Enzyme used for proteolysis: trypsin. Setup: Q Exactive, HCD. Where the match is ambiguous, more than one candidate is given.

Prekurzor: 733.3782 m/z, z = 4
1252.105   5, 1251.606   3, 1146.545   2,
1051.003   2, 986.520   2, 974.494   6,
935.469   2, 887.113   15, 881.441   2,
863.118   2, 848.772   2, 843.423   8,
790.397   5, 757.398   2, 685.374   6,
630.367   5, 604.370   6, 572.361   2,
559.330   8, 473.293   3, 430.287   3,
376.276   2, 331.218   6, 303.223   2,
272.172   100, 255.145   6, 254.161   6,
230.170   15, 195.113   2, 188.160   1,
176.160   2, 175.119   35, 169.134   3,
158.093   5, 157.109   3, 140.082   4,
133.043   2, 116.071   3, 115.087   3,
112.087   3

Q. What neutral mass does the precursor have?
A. M = (m/z − 1.00728) × 4 = 2929.484 Da.

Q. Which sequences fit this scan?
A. [TMT6plex]-TVEAC[Carbamidomethyl]PVIREEGDNC[Carbamidomethyl]QVK[TMT6plex]DPR
Probability correct: 0.99

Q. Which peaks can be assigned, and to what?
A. 175.119 (y1), 272.172 (y2), 331.218 (b1), 430.287 (b2), 559.330 (b3), 630.367 (b4), 790.397 (b5), 986.520 (b7), 757.398 (b11 2+), 843.423 (b13 2+), 848.772 (b18 3+), 887.113 (b19 3+), 157.109 (y1-H2O), 158.093 (y1-NH3), 254.161 (y2-H2O), 255.145 (y2-NH3), 303.223 (a1), 473.293 (internal-K[TMT6plex]D), 572.361 (internal-VK[TMT6plex]D), 112.087 (imm. R-NH3), 133.043 (imm. C(cam)), 230.170 (cleaved tag)

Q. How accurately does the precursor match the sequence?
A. The calculated m/z equals 733.3771; accordingly, the error equals +1.5 ppm.

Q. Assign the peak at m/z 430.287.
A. The peak at m/z 430.287 is the ion b2, which here means the first 2 residues (TV), charge 1+.

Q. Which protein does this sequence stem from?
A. Cation-independent mannose-6-phosphate receptor (Igf2r, Q07113), residues 1206 to 1226.